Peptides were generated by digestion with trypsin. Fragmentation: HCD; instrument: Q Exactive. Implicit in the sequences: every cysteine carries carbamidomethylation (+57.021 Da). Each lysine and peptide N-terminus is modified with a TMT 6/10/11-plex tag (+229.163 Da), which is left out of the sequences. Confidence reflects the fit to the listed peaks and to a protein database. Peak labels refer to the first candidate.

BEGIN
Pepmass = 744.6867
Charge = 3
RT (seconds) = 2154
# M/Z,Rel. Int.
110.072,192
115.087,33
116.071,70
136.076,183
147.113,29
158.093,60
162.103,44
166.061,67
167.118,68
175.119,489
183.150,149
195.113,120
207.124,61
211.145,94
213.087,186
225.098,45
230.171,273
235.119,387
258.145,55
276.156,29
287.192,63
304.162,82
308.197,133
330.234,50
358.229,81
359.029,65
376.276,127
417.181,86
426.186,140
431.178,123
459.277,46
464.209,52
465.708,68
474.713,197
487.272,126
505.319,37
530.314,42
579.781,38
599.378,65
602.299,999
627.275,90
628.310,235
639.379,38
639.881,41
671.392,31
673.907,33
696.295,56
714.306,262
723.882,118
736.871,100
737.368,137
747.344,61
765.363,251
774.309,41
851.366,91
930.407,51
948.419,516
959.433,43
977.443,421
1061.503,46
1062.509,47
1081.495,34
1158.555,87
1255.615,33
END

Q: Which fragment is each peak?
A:
110.072: immonium H
136.076: immonium Y
158.093: y1-NH3
167.118: int PP-CO
175.119: y1
183.150: int PL-CO
195.113: int PP
207.124: int PH-CO
211.145: int PL
213.087: int PD
225.098: int HS
230.171: whole tag
235.119: int PH
287.192: b1
308.197: int PPL
330.234: a2
358.229: b2
417.181: y7-H2O^2+
426.186: y7^2+
459.277: a3
464.209: y4
465.708: y8-H2O^2+
474.713: y8^2+
487.272: b3
579.781: y10^2+
602.299: b4
627.275: y5
628.310: y11^2+
696.295: y6-H2O
714.306: y6
737.368: a5
765.363: b5
851.366: y7
930.407: y8-H2O
948.419: y8
959.433: b7-H2O
977.443: b7
1061.503: y9
1062.509: y9 isotope
1158.555: y10
1255.615: y11

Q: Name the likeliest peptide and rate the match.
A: GAEDYPDPPLPHSYSSDR
Assignment confidence: almost certain

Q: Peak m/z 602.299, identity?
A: The ion b4 accounts for m/z 602.299: the first 4 residues (GAED), charge 1+.

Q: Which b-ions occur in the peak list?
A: b1, b2, b3, b4, b5 and b7.

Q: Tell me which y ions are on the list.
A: y1, y4, y5, y6, y7, y8, y9, y10 and y11.